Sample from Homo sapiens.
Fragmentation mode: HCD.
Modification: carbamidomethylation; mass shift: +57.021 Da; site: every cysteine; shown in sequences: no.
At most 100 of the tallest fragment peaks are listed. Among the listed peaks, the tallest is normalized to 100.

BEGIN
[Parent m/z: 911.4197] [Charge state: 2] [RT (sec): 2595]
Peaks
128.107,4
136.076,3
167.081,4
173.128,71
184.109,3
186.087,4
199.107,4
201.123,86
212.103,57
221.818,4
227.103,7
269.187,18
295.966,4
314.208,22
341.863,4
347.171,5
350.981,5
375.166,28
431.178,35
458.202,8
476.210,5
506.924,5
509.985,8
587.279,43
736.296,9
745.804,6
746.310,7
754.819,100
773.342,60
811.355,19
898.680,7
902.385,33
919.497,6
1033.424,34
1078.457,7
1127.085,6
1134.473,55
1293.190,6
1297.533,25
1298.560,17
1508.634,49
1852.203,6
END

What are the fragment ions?
431.178 [y4+], 587.279 [y5+], 773.342 [y7+], 902.385 [y8+], 1033.424 [y9+], 1134.473 [y10+], 1297.533 [y11+], 1508.634 [y13+], 754.819 [y13++], 811.355 [y14++], 201.123 [b2+], 314.208 [b3+], 746.310 [y13-NH3++], 173.128 [a2+], 184.109 [int. PN-CO], 199.107 [int. PE-CO], 212.103 [int. PN], 227.103 [int. PE], 375.166 [int. PNY], 476.210 [int. PNYT], 736.296 [int. PNYTME], 136.076 [Imm-Y]

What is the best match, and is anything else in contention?
SLLPNYTMEGERPEEG (prob. 99%)

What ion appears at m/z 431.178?
It is y4+ at m/z 431.178: the last 4 residues (PEEG), charge 1+.

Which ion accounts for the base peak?
The peak at m/z 754.819 is assigned to y13++, which represents the last 13 residues (PNYTMEGERPEEG), charge 2+.